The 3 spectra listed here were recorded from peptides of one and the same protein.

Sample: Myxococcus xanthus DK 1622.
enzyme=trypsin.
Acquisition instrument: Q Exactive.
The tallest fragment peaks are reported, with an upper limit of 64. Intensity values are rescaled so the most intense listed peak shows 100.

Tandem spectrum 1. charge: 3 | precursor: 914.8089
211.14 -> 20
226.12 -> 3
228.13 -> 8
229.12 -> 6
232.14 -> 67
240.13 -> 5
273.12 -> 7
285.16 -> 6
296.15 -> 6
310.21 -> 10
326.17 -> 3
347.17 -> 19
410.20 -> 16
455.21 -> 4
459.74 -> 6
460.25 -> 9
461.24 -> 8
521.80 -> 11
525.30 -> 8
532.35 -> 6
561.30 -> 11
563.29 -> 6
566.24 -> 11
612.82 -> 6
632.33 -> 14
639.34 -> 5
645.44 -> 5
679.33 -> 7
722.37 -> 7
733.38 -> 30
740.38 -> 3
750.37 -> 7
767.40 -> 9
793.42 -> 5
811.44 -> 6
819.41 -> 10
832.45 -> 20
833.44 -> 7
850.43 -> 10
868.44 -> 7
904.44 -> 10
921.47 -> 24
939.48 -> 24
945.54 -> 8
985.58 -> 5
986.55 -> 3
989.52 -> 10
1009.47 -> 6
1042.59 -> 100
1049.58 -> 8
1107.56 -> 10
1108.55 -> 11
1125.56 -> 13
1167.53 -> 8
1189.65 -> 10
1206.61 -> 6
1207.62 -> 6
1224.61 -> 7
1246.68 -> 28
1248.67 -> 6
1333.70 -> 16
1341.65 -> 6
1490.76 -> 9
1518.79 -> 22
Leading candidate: QPVEELATAWVGQSGFPLVTATLDGR (high, 99%)
Peak identities: 232.14 y2 | 347.17 y3 | 460.25 y4 | 561.30 y5 | 632.33 y6 | 733.38 y7 | 832.45 y8 | 945.54 y9 | 1042.59 y10 | 521.80 y10^2 | 1189.65 y11 | 1246.68 y12 | 1333.70 y13 | 1518.79 y15 | 226.12 b2 | 767.40 b7 | 868.44 b8 | 939.48 b9 | 1125.56 b10 | 1224.61 b11 | 722.37 y14-H2O^2 | 566.24 b5-NH3 | 679.33 b6-NH3 | 750.37 b7-NH3 | 850.43 b8-H2O | 921.47 b9-H2O | 1107.56 b10-H2O | 1206.61 b11-H2O | 211.14 internal PL | 229.12 internal VE | 273.12 internal GQS | 285.16 internal VGQ | 310.21 internal PLV | 326.17 internal PVE | 455.21 internal PVEE | 639.34 internal PVEELA | 1207.62 b11-H2O M+1

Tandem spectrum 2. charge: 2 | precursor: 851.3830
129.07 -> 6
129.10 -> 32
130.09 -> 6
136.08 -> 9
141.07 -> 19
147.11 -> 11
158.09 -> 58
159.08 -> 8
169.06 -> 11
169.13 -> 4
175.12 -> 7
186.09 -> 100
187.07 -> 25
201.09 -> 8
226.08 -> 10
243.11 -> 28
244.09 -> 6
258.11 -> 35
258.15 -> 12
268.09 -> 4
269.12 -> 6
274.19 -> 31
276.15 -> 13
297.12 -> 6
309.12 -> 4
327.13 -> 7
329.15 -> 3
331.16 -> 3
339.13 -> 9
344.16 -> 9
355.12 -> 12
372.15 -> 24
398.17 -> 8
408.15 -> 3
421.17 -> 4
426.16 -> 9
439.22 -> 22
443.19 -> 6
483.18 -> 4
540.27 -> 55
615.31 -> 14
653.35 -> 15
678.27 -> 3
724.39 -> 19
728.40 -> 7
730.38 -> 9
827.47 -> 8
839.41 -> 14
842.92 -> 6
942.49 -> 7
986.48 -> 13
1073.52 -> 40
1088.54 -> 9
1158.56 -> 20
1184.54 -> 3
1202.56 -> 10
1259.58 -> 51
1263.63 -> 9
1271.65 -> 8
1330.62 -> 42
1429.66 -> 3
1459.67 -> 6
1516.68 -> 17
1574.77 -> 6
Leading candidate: NAGEAGESFDAITYEK (high, 99%)
Peak identities: 147.11 y1 | 276.15 y2 | 439.22 y3 | 540.27 y4 | 653.35 y5 | 724.39 y6 | 839.41 y7 | 986.48 y8 | 1073.52 y9 | 1202.56 y10 | 1259.58 y11 | 1330.62 y12 | 1459.67 y13 | 1516.68 y14 | 186.09 b2 | 243.11 b3 | 372.15 b4 | 443.19 b5 | 129.10 y1-H2O | 130.09 y1-NH3 | 258.15 y2-H2O | 1184.54 y10-H2O | 169.06 b2-NH3 | 226.08 b3-NH3 | 355.12 b4-NH3 | 426.16 b5-NH3 | 483.18 b6-NH3 | 158.09 a2 | 344.16 a4 | 129.07 internal AG | 159.08 internal GE-CO | 187.07 internal GE | 201.09 internal EA | 258.11 internal AGE | 329.15 internal AGEA | 421.17 internal GESF | 136.08 Y immonium

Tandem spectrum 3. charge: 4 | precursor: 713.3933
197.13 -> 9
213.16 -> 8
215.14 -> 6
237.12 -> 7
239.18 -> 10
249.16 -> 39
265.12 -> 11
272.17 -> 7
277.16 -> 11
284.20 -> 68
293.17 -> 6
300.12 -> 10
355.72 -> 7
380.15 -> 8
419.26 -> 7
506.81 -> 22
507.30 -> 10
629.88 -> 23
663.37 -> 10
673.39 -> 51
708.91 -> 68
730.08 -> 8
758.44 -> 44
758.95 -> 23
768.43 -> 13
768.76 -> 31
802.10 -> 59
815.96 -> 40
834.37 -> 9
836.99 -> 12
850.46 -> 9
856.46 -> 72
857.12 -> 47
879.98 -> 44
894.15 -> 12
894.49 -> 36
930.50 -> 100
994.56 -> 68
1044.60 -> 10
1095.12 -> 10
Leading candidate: GLLYTDTVKTQDVASFVAGLLGNRVGR (high, 99%)
Peak identities: 506.81 y10^2 | 629.88 y12^2 | 673.39 y13^2 | 708.91 y14^2 | 758.44 y15^2 | 815.96 y16^2 | 879.98 y17^2 | 930.50 y18^2 | 994.56 y19^2 | 663.37 y19^3 | 730.08 y21^3 | 768.43 y22^3 | 802.10 y23^3 | 856.46 y24^3 | 894.15 y25^3 | 284.20 b3 | 237.12 internal YT-CO | 249.16 internal LY-CO | 265.12 internal YT | 277.16 internal LY | 380.15 internal YTD | 768.76 y22^3 M+1 | 894.49 y25^3 M+1

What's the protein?
Aminopeptidase (MXAN_6822, Q1CXD4).

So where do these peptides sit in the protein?
NAGEAGESFDAITYEK (369-384), QPVEELATAWVGQSGFPLVTATLDGR (432-457), GLLYTDTVKTQDVASFVAGLLGNRVGR (735-761).

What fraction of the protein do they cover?
Coverage = 69/850 residues = 8%.